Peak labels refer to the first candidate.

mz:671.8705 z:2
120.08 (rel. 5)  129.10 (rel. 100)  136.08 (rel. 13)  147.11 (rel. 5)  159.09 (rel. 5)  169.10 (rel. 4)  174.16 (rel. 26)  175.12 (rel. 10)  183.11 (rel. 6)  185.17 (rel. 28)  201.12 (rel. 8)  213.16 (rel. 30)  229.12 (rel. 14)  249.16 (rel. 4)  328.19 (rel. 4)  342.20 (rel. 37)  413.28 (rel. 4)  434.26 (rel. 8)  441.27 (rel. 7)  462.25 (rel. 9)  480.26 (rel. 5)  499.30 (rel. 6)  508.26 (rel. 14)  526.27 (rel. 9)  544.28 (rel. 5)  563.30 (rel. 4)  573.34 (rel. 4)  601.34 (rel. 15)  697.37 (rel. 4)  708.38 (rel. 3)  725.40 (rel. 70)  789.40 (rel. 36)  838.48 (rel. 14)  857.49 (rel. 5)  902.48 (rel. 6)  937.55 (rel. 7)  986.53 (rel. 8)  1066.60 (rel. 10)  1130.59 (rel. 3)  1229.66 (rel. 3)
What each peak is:
  175.12 y1
  185.17 a2
  213.16 b2
  328.19 internal VEV
  342.20 b3
  413.28 a4
  441.27 b4
  499.30 y5-CH4SO
  563.30 y5
  725.40 y7-CH4SO
  789.40 y7
  838.48 y8-CH4SO
  902.48 y8
  937.55 y9-CH4SO
  1066.60 y10-CH4SO
  1130.59 y10
  1229.66 y11
Matches:
  LVEVIPEGAM[Oxidation]LR - near certain
Modified residues: oxidation on M10 | Chemical formula: C59H103N15O18S | Precursor mass error: -4.6 ppm | Share of listed intensity explained: 50% | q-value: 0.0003 | Source protein: Threonylcarbamoyladenosine tRNA methylthiotransferase (CDKAL1, Q5VV42) | Organism: Homo sapiens | Measured neutral mass: 1341.726 Da | Order taken from the database: P6-E7, G8-L11

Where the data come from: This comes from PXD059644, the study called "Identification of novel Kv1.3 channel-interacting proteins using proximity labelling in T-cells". Organism of origin: Homo sapiens. Proximity-labelling proteomics to find proteins interacting with the Kv1.3 potassium channel in Jurkat T cells. TurboID was fused to the N or C terminus of Kv1.3, or to a C-terminal fusion lacking the PDZ-binding motif, and stably expressed. Biotinylated proteins (streptavidin pull-down) and whole-cell proteomes were compared with untransduced control cells (n=3 per group). The sample: strain: Jurkat clone E6-1; material: cells; medium: RPMI-1640 with 10% FBS. Enzyme: trypsin. The instrument used was Q Exactive. Where isotope peaks gave a fragment's charge, it was converted to its singly charged m/z.